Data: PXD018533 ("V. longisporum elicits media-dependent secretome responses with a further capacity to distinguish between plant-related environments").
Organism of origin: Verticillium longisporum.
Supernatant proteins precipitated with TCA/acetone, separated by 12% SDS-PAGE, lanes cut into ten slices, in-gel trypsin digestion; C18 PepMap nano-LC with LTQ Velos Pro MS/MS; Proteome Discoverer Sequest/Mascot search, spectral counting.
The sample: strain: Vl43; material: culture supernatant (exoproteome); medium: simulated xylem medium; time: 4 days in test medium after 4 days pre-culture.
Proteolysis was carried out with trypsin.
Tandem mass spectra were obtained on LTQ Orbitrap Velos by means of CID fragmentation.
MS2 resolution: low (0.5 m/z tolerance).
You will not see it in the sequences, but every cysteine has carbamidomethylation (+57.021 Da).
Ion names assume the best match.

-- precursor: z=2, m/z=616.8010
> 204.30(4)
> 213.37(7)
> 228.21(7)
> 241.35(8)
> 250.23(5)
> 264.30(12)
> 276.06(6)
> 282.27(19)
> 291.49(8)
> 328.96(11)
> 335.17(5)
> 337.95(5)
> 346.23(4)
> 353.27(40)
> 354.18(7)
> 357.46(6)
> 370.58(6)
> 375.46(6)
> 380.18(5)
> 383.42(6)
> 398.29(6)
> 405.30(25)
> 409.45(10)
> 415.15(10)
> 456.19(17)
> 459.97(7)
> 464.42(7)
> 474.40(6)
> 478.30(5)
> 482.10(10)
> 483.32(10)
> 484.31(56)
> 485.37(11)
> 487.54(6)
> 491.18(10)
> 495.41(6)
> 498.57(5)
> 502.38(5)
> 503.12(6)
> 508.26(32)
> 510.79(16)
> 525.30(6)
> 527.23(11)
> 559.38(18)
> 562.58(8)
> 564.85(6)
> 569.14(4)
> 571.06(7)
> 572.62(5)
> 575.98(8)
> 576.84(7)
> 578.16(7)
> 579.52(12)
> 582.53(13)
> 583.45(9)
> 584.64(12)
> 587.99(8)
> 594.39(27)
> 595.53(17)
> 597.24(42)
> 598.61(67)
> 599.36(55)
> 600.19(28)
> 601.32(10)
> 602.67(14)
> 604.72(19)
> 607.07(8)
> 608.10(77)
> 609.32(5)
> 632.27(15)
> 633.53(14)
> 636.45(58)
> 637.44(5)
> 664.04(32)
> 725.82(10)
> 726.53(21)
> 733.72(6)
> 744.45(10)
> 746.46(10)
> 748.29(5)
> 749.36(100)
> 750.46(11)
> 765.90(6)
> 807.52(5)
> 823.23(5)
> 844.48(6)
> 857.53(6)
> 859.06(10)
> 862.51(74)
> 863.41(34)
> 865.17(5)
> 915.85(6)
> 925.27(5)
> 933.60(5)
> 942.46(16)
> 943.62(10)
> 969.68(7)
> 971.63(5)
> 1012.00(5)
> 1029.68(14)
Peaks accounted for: 204.30 [y2 +GK], 508.26 [y5 +CGS], 636.45 [y6 +Q], 749.36 [y7 +L], 862.51 [y8 +L], 933.60 [y9 +A], 510.79 [y10++ +S], 559.38 [y11++ +P], 484.31 [b5], 597.24 [b6 +L], 942.46 [b9 +QCG], 491.18 [y5-NH3], 844.48 [y8-H2O], 353.27 [b4-H2O], 456.19 [a5], 608.10 [parent-H2O++], 485.37 [b5 M+1], 637.44 [y6 M+1], 750.46 [y7 M+1], 863.41 [y8 M+1], 943.62 [b9 M+1]
Sequence: DPSALLQCGSGK 0.99
Mods: only the fixed ones
Formula: C50H85N15O19S
Precursor mass error: +0.6 ppm
Bonds covered: 9 of 11
Precursor neutral mass: 1231.587 Da